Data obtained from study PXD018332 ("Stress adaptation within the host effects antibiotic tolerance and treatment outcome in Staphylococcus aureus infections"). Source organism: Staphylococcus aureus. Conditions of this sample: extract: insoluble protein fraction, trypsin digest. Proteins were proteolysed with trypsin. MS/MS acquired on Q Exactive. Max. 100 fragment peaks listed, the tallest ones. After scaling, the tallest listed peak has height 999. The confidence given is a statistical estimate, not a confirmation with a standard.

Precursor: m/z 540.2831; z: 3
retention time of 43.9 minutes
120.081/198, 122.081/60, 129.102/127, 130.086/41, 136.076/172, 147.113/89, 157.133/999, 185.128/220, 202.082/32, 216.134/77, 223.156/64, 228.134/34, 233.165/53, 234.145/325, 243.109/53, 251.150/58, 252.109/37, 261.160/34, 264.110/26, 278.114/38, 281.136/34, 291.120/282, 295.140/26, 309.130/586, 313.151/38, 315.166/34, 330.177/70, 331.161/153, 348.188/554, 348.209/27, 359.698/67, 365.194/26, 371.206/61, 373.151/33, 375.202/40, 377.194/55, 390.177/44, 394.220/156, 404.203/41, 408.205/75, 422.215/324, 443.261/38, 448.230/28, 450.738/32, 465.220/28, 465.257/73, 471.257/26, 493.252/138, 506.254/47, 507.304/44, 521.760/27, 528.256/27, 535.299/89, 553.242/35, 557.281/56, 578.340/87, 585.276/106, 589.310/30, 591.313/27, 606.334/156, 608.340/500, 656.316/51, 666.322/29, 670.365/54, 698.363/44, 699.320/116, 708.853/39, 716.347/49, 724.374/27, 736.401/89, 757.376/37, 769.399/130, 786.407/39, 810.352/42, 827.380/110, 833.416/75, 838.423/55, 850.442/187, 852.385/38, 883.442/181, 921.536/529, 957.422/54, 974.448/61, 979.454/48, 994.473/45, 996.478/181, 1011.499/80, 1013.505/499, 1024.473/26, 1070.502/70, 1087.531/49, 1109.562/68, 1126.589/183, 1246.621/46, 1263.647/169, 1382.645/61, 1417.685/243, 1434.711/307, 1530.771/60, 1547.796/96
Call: ALGNHIYNQFINSK (confidence 99%)
Modifications: none
Calculated monoisotopic mass: 1617.8263 Da
Precursor mass error: +0.7 ppm
Matched intensity: 74%
Bonds covered: 11 of 13
Residues the ladder does not order: G3-N4, F10-I11
Ions assigned: 157.133 = a2; 309.130 = internal GNH; 348.188 = y3; 608.340 = y5; 1013.505 = y8; 234.145 = y2; 422.215 = internal LGNH; 1434.711 = y12; 1417.685 = y12-NH3; 185.128 = b2; 120.081 = imm F; 850.442 = y7; 1126.589 = y9; 996.478 = y8-NH3; 883.442 = b8; 136.076 = imm Y; 1263.647 = y10; 606.334 = b6; 331.161 = y3-NH3; 493.252 = b5; 769.399 = b7; 129.102 = y1-H2O; 1547.796 = y13; 736.401 = y6; 147.113 = y1; 578.340 = a6; 1011.499 = b9; 216.134 = y2-H2O; 833.416 = y7-NH3; 465.257 = a5; 330.177 = y3-H2O; 1109.562 = y9-NH3; 359.698 = y6-H2O(2+); 223.156 = internal HI-CO; 1530.771 = y13-NH3; 251.150 = internal HI; 243.109 = internal NQ; 233.165 = internal FI-CO; 506.254 = b9(2+); 1246.621 = y10-NH3; 994.473 = b9-NH3; 390.177 = internal NQF; 130.086 = y1-NH3; 375.202 = internal FIN; 708.853 = y12-H2O(2+); 443.261 = y4-H2O; 278.114 = internal YN; 252.109 = internal NH; 553.242 = internal YNQF; 315.166 = internal INS; 261.160 = internal FI; 228.134 = internal IN; 202.082 = internal NS; 589.310 = b6-NH3; 528.256 = internal NHIY; 591.313 = y5-NH3; 365.194 = internal NHI